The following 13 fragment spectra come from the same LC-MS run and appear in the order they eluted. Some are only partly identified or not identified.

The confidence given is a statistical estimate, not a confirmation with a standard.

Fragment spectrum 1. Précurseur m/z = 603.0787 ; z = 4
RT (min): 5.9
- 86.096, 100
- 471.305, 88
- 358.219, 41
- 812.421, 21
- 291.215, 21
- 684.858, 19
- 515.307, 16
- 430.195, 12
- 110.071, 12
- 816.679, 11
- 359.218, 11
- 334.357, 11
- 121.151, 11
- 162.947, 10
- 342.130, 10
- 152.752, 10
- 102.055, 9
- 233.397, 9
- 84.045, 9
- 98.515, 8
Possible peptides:
1. [+144.1021]-NVIPDEVLQTLLDHYSHK[+144.1021]	90%
Ions assigned: 84.05 [imm E-H2O]; 86.10 [imm L/I]; 102.06 [imm E]; 110.07 [imm H]; 291.22 [y(1)]; 342.13 [int(PDE)]; 358.22 [b(2)]; 471.31 [b(3)]; 515.31 [y(3)]; 684.86 [y(10)-NH3++]; 812.42 [b(6)]

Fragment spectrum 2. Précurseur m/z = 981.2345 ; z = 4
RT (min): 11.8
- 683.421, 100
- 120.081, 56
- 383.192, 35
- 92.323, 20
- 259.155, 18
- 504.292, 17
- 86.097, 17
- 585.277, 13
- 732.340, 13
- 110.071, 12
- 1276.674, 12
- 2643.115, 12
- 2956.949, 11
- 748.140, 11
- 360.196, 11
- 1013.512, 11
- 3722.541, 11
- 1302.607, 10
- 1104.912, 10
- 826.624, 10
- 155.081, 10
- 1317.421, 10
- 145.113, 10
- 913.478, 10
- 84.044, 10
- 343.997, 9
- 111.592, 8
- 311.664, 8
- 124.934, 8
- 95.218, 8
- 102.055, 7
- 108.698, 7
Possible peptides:
1. [+144.1021]-NPDNFFAENEQAAFHPGHIVPGLDFTNDPLLQGR	60%
Ions assigned: 84.04 [imm E-H2O]; 86.10 [imm L/I]; 102.06 [imm E]; 110.07 [imm H]; 120.08 [imm F]; 155.08 [int(PG)]; 259.16 [b(1)]; 360.20 [y(3)]; 383.19 [int(PGLD)]; 504.29 [int(PGHIV)]; 585.28 [b(4)]; 683.42 [y(6)]; 732.34 [b(5)]

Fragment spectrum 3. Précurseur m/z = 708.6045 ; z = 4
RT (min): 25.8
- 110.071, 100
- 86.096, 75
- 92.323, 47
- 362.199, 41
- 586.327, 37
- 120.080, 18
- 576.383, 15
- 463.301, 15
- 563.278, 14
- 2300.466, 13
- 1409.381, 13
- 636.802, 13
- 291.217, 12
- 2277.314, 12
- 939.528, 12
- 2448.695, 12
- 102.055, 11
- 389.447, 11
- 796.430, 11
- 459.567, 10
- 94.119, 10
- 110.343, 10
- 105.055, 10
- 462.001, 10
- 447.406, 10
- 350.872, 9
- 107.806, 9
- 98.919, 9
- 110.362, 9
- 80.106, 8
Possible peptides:
1. [+144.1021]-EAGLAHLC[+57.0215]EFIEDC[+57.0215]EHTVLATK[+144.1021]	90%
Ions assigned: 86.10 [imm L/I]; 102.06 [imm E]; 110.07 [imm H]; 120.08 [imm F]; 291.22 [y(1)]; 362.20 [b(6)++]; 463.30 [y(3)]; 563.28 [b(9)++]; 576.38 [y(4)]; 586.33 [b(5)]; 636.80 [b(10)++]

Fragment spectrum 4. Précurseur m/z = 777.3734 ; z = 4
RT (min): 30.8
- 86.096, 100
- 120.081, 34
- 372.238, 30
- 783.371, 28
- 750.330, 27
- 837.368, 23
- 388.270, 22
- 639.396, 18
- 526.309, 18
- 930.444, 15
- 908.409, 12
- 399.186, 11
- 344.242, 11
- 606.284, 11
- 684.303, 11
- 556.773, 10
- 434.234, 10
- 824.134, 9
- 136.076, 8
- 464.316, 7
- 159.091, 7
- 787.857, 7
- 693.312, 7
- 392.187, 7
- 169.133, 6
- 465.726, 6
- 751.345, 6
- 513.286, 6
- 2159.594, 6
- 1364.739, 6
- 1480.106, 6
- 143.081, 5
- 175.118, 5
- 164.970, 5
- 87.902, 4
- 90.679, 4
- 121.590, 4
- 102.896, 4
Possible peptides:
1. [+144.1021]-GHESEVFIC[+57.0215]AWNPVSDLLASGSGDSTAR	90%
Ions assigned: 86.10 [imm L/I]; 120.08 [imm F]; 159.09 [imm W]; 175.12 [y(1)]; 392.19 [b(6)++]; 399.19 [int(PVSD)]; 434.23 [y(4)]; 465.73 [b(7)++]; 606.28 [y(6)]; 684.30 [b(5)]; 693.31 [y(7)]; 750.33 [y(8)]; 783.37 [b(6)]; 787.86 [b(12)++]; 837.37 [y(9)]; 908.41 [y(10)]; 930.44 [b(7)]

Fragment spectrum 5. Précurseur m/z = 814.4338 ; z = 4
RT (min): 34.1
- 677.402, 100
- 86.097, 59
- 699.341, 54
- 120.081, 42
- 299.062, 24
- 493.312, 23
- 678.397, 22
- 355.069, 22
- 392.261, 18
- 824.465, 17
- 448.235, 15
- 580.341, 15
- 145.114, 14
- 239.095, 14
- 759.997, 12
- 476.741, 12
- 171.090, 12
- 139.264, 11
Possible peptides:
1. [+144.1021]-EPEAAGPVGTEPTVETLEPLGVLFPSTTK[+144.1021]	60%
Ions assigned: 86.10 [imm L/I]; 120.08 [imm F]; 392.26 [y(2)]; 493.31 [y(3)]; 580.34 [y(4)]; 677.40 [y(5)]; 699.34 [b(6)]; 824.47 [y(6)]

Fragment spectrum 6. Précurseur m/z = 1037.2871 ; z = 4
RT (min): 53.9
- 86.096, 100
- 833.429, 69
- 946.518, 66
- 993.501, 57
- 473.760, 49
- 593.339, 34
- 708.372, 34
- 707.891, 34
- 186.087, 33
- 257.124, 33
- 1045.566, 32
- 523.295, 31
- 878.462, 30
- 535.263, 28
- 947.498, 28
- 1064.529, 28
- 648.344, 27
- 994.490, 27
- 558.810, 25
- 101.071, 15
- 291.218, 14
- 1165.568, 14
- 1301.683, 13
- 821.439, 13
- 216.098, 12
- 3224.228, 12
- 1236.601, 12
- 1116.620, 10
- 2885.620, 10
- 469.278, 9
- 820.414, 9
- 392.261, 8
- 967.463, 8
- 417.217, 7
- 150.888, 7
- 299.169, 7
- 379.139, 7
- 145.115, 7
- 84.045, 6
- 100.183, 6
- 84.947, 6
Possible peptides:
1. [+144.1021]-FAGDLGQLVAGQIMQSPAGQTQQGQALAATANGIDSNTK[+144.1021]	90%
Ions assigned: 84.05 [imm Q-NH3]; 86.10 [imm L/I]; 101.07 [imm Q]; 186.09 [int(GQ)]; 216.10 [int(QS)]; 257.12 [int(QQ)]; 291.22 [y(1)]; 299.17 [int(LGQ)]; 392.26 [y(2)]; 535.26 [b(4)]; 593.34 [y(4)]; 648.34 [b(5)]; 708.37 [y(5)]; 821.44 [y(6)]; 833.43 [b(7)]; 878.46 [y(7)]; 946.52 [b(8)]; 1045.57 [b(9)]; 1116.62 [b(10)]; 1301.68 [b(12)]

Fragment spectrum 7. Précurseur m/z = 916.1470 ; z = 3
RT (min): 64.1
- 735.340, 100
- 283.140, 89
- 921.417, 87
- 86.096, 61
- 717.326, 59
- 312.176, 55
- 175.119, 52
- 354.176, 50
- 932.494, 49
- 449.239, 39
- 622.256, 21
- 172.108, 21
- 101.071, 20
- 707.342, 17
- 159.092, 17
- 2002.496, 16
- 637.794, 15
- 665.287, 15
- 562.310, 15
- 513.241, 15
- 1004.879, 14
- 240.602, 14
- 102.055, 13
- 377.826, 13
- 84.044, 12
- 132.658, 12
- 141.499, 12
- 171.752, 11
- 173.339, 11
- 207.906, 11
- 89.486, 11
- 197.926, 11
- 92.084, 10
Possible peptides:
1. [+144.1021]-ETC[+57.0215]SLWPGQALSLQVEQLLHHR	90%
Ions assigned: 84.04 [imm E-H2O]; 86.10 [imm L/I]; 101.07 [imm Q]; 102.06 [imm E]; 159.09 [imm W]; 175.12 [y(1)]; 283.14 [int(PGQ)]; 312.18 [y(2)]; 354.18 [int(PGQA)]; 449.24 [y(3)]; 562.31 [y(4)]; 622.26 [b(4)]; 707.34 [a(5)]; 717.33 [b(5)-H2O]; 735.34 [b(5)]; 921.42 [b(6)]; 932.49 [y(7)]

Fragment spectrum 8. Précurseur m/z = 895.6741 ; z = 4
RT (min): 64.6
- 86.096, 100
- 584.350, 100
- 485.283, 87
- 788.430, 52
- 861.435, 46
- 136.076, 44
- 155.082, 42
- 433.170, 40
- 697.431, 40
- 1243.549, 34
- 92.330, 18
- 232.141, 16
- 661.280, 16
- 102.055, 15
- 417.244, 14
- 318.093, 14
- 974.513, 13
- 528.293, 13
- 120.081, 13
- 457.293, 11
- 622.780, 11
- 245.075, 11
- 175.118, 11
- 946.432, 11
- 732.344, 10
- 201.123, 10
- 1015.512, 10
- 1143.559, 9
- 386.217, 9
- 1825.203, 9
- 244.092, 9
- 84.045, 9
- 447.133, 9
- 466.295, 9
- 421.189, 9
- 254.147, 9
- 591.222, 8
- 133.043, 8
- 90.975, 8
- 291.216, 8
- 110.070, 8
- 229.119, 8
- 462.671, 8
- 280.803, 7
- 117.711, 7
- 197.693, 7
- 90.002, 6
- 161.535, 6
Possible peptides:
1. [+144.1021]-SPGVVISDDEPGYDLDLFC[+57.0215]IPNHYAEDLER	90%
Ions assigned: 84.05 [imm E-H2O]; 86.10 [imm L/I]; 102.06 [imm E]; 110.07 [imm H]; 120.08 [imm F]; 133.04 [imm C(cam)]; 136.08 [imm Y]; 155.08 [int(PG)]; 175.12 [y(1)]; 201.12 [int(IS)]; 229.12 [int(DL)]; 232.14 [b(1)]; 245.08 [int(DE)]; 254.15 [int(PGV)]; 318.09 [int(SDD)]; 386.22 [b(3)]; 417.24 [y(3)]; 421.19 [int(LFC[+57.0215])]; 433.17 [int(PGYD)]; 447.13 [int(SDDE)]; 485.28 [b(4)]; 584.35 [b(5)]; 661.28 [int(PGYDLD)]; 697.43 [b(6)]; 732.34 [y(6)]; 946.43 [y(15)++]; 1143.56 [b(10)]; 1243.55 [y(10)]

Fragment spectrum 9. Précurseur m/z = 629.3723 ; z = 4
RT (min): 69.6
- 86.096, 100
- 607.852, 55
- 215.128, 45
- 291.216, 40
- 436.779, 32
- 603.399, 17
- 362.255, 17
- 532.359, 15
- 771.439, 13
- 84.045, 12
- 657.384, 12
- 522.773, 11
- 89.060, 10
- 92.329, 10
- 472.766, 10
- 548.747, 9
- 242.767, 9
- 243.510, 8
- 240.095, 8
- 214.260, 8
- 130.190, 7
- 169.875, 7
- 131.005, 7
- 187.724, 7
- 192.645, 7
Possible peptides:
1. [+144.1021]-K[+144.1021]LINDVQDVLDEQLAGLAK[+144.1021]	90%
Ions assigned: 84.05 [imm E-H2O]; 86.10 [imm L/I]; 291.22 [y(1)]; 362.26 [y(2)]; 436.78 [b(5)++]; 532.36 [y(4)]; 603.40 [y(5)]; 607.85 [b(8)++]; 657.38 [b(9)++]; 771.44 [b(11)++]

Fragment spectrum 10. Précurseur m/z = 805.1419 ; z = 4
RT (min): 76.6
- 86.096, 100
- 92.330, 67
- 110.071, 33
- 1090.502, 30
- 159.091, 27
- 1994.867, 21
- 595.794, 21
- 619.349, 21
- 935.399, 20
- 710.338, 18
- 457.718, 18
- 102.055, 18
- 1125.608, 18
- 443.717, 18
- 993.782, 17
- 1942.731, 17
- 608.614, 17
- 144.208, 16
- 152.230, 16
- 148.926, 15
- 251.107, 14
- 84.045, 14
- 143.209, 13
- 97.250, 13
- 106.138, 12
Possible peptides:
1. [+144.1021]-ANDHQGFYLLNSIIEHMPPESVDQYR	60%
Ions assigned: 84.05 [imm E-H2O]; 86.10 [imm L/I]; 102.06 [imm E]; 110.07 [imm H]; 457.72 [b(7)++]; 595.79 [b(9)++]; 710.34 [b(5)]; 1090.50 [y(9)]

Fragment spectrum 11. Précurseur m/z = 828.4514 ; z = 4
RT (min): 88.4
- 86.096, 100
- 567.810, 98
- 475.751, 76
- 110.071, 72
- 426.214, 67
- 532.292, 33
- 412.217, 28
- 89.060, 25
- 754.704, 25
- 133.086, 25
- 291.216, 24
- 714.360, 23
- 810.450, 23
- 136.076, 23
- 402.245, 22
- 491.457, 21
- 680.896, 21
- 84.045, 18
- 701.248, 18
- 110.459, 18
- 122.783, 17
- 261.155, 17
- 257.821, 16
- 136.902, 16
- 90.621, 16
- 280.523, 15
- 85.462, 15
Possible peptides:
1. [+144.1021]-GNGVNQHVLAILAADQQADLSQLASHIGGLR	90%
Ions assigned: 84.05 [imm Q-NH3]; 86.10 [imm L/I]; 110.07 [imm H]; 402.25 [y(4)]; 426.21 [b(7)++]; 475.75 [b(8)++]; 532.29 [b(9)++]; 567.81 [b(10)++]; 680.90 [b(12)++]; 714.36 [b(6)]; 810.45 [y(8)]

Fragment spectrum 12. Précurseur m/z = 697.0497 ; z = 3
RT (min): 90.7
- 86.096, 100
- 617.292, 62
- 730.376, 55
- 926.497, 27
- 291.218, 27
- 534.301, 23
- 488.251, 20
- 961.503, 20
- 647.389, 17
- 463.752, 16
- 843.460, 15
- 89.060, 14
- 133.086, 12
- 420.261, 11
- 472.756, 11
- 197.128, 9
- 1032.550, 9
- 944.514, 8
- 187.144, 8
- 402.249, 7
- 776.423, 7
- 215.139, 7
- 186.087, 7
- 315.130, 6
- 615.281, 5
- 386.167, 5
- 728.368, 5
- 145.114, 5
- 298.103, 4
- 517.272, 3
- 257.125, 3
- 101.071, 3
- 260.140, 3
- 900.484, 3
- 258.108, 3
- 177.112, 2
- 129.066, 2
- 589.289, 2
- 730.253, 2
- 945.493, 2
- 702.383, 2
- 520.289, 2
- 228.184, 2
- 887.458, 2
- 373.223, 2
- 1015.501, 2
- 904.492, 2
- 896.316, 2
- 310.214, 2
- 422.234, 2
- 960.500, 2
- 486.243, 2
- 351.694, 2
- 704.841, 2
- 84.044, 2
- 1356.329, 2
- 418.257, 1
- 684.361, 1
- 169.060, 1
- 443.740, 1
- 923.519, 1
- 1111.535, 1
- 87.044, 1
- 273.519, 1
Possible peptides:
1. [+144.1021]-DLDEIITIAGQELNEK[+144.1021]	99%
Ions assigned: 84.04 [imm E-H2O]; 86.10 [imm L/I]; 101.07 [imm Q]; 129.07 [int(AG)]; 186.09 [int(GQ)]; 187.14 [int(IT-CO)]; 197.13 [int(IT-H2O)]; 215.14 [int(IT)]; 257.13 [int(AGQ)]; 258.11 [int(QE)]; 260.14 [b(1)]; 291.22 [y(1)]; 315.13 [int(GQE)]; 373.22 [b(2)]; 386.17 [int(AGQE)]; 402.25 [y(2)-H2O]; 420.26 [y(2)]; 443.74 [y(6)-H2O++]; 472.76 [y(7)-NH3++]; 488.25 [b(3)]; 517.27 [y(3)-NH3]; 534.30 [y(3)]; 617.29 [b(4)]; 647.39 [y(4)]; 702.38 [a(5)]; 730.38 [b(5)]; 776.42 [y(5)]; 843.46 [b(6)]; 887.46 [y(6)-NH3]; 904.49 [y(6)]; 926.50 [b(7)-H2O]; 944.51 [b(7)]; 961.50 [y(7)]; 1032.55 [y(8)]

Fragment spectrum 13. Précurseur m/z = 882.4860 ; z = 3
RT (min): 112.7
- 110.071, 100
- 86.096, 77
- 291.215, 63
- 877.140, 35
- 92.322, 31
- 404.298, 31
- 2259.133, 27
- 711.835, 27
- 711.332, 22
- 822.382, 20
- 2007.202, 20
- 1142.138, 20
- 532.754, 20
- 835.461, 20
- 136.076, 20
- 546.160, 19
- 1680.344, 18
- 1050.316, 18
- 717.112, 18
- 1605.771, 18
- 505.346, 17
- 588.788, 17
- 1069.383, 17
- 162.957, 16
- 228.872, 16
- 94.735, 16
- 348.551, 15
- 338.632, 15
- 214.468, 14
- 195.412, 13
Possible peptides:
1. [+144.1021]-RYNEDLELEDAIHTAILTLK[+144.1021]	90%
Ions assigned: 86.10 [imm L/I]; 110.07 [imm H]; 136.08 [imm Y]; 291.22 [y(1)]; 404.30 [y(2)]; 505.35 [y(3)]; 532.75 [b(7)++]; 711.33 [b(10)++]; 711.84 [b(10)++ iso1]; 822.38 [b(5)]; 1605.77 [b(12)]

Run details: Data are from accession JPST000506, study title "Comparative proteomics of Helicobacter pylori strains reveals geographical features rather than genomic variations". Experimental condition: organism: Helicobacter pylori. Enzyme: trypsin.